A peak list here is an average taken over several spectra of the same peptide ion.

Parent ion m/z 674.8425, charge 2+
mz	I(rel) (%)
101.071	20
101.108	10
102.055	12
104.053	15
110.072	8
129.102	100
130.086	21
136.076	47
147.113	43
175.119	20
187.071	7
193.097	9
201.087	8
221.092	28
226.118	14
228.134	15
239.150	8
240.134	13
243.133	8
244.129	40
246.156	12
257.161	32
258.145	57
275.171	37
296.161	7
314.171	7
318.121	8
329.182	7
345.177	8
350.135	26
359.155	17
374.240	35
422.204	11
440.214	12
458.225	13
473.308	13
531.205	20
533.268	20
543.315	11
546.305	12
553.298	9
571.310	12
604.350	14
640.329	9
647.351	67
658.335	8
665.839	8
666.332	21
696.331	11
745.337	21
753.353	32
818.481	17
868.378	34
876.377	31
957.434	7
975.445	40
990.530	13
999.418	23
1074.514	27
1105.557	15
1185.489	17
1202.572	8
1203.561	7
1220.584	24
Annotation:
y1-H2O: 129.10
y2-NH3: 258.15
y1: 147.11
b9: 975.45
b2: 244.13
y2: 275.17
y3: 374.24
y2-H2O: 257.16
b8: 876.38
b10: 1074.51
y11: 1220.58
y1-NH3: 130.09
b7: 745.34
precursor-NH3++: 666.33
b5: 531.21
Q immonium: 101.07
y7: 818.48
b3: 359.16
M immonium: 104.05
internal VQ: 228.13
y10: 1105.56
y5: 604.35
b2-H2O: 226.12
y4: 473.31
y9: 990.53
a1: 101.11
precursor-H2O++: 665.84
b11: 1202.57
y11-NH3: 1203.56
b9-H2O: 957.43
Match: KDDGN[Deamidated]TIMVVQK
Conf.: 99%
Chemical formula: C56H97N15O21S

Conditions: Species: Escherichia coli. Ion dissociation was performed by HCD.